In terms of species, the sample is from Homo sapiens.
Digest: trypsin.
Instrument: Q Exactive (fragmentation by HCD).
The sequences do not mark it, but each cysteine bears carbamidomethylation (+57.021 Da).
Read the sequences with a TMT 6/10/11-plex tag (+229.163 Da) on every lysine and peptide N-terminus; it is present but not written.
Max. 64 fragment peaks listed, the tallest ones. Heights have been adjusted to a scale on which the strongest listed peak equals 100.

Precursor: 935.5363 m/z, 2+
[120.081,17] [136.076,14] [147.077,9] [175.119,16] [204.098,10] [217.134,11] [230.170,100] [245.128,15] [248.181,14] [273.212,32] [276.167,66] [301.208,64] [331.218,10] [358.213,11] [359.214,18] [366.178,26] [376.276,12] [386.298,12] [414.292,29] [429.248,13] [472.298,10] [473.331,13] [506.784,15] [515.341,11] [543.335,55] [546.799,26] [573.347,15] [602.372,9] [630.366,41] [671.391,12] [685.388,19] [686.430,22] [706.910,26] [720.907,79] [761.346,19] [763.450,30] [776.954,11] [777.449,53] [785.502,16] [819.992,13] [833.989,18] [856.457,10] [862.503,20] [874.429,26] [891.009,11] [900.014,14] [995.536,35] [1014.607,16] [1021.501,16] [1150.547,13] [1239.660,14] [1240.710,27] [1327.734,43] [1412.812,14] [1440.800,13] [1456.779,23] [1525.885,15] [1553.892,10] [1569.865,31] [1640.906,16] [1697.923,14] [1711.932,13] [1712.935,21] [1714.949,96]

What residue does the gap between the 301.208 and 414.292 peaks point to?
For a gap of 113.084, the match is leucine or isoleucine (L/I), with residue mass 113.084.

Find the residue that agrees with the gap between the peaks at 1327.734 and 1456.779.
The difference is 129.045, which corresponds to glutamate (E), residue mass 129.043.

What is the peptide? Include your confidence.
ALESPERPFLAILGGA
How sure: almost certain, 99%

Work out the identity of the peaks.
[(120.081, "immonium F"), (147.077, "y_2"), (204.098, "y_3"), (217.134, "int. PF-CO"), (230.170, "cleaved tag"), (245.128, "int. PF"), (273.212, "a_1"), (301.208, "b_1"), (358.213, "int. PFL"), (386.298, "a_2"), (414.292, "b_2"), (429.248, "int. PFLA"), (515.341, "a_3"), (543.335, "b_3"), (546.799, "b_8-NH3(2+)"), (602.372, "a_4"), (630.366, "b_4"), (685.388, "b_10(2+)"), (720.907, "b_11(2+)"), (777.449, "b_12(2+)"), (833.989, "b_13(2+)"), (856.457, "b_6"), (862.503, "b_14(2+)"), (891.009, "b_15(2+)"), (995.536, "b_7-NH3"), (1014.607, "y_10"), (1239.660, "b_9-NH3"), (1240.710, "y_12"), (1327.734, "y_13"), (1412.812, "a_11"), (1440.800, "b_11"), (1456.779, "y_14"), (1553.892, "b_12"), (1569.865, "y_15")]

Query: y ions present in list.
y2, y3, y10, y12, y13, y14 and y15.

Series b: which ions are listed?
b1, b2, b3, b4, b6, b10, b11, b12, b13, b14 and b15.

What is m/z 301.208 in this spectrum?
mz=301.208; ion=b_1; description=the first residue (A), charge 1+

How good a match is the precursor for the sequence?
Calculated m/z: 935.5354; error: +0.9 ppm.